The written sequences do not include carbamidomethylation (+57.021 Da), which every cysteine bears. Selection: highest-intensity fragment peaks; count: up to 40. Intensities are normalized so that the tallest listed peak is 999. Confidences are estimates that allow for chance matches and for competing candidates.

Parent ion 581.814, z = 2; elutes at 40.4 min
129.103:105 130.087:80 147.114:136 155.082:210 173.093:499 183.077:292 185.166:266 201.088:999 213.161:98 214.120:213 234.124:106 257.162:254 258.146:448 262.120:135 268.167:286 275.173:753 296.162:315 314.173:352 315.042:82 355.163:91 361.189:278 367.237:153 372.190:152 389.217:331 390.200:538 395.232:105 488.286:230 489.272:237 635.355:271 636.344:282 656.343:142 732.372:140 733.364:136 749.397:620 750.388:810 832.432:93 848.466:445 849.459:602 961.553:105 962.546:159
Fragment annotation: 129.103 is y1-H2O, 130.087 is y1-NH3, 147.114 is y1, 173.093 is a2, 183.077 is b2-H2O, 185.166 is int. IV-CO, 201.088 is b2, 213.161 is int. IV, 214.120 is int. VN, 234.124 is int. NF-CO, 257.162 is y2-H2O, 258.146 is y2-NH3, 262.120 is int. NF, 275.173 is y2, 296.162 is b3-H2O, 314.173 is b3, 361.189 is int. VNF, 372.190 is y3-H2O, 390.200 is y3, 395.232 is b4-H2O, 489.272 is y4, 636.344 is y5, 656.343 is b6-H2O, 733.364 is y6-NH3, 750.388 is y6, 832.432 is y7-NH3, 849.459 is y7, 962.546 is y8
Suggested sequence: EAIVNFVN[Deamidated]QK
Chance of being right: 95%
Mods: deamidation on N8 | Molecular formula: C52H83N13O17 | Calculated monoisotopic mass: 1161.6030 Da | Protein: Gamma-parvin (PARVG, Q9HBI0) | Measured neutral mass: 1161.613 Da | Order not fixed by the main ion series: E1-A2

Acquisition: The biological source of the sample is Homo sapiens. Proteins were proteolysed with trypsin. Peptides were fragmented with HCD.